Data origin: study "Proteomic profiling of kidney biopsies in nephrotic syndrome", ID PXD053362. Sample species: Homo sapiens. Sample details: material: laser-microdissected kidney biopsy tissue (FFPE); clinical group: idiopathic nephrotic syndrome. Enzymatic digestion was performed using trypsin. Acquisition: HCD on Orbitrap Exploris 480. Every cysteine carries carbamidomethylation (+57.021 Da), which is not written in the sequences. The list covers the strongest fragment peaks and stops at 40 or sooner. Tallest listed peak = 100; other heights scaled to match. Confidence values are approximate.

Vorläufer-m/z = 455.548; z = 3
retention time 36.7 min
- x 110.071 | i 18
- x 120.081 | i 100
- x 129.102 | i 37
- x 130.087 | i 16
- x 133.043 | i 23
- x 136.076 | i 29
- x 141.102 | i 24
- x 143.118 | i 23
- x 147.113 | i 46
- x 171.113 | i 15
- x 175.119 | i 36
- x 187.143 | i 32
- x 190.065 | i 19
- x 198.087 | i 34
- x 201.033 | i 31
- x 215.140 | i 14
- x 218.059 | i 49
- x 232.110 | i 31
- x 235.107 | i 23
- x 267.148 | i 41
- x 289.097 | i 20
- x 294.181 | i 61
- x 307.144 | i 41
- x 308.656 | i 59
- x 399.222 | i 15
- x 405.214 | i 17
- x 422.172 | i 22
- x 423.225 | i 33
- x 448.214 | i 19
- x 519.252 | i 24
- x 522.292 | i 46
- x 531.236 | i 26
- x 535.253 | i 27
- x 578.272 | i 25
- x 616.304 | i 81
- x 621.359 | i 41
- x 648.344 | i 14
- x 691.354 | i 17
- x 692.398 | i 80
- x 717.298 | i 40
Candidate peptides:
#1 RCVDEGLLDCK, 0.99
Modifications: only the fixed ones
Formula: C54H93N17O20S2
Theoretical neutral mass: 1363.6224 Da
Intensity explained: 22%
Cleavages seen: 6 of 10
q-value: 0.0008
Taxon: Homo sapiens
Neutral mass: 1363.622 Da
Peaks accounted for: y1 (147.113); y2 (307.144); y3 (422.172); y4 (535.253); y5 (648.344); b4 (531.236); b6 (717.298); y1-H2O (129.102); y1-NH3 (130.087); imm C(cam) (133.043)
Another precursor seems to contribute: GCAVVEFK/2 at m/z 455.23, with b2 (218.059); b3 (289.097); y2 (294.181); y3 (423.225); y4 (522.292); y5 (621.359); y6 (692.398)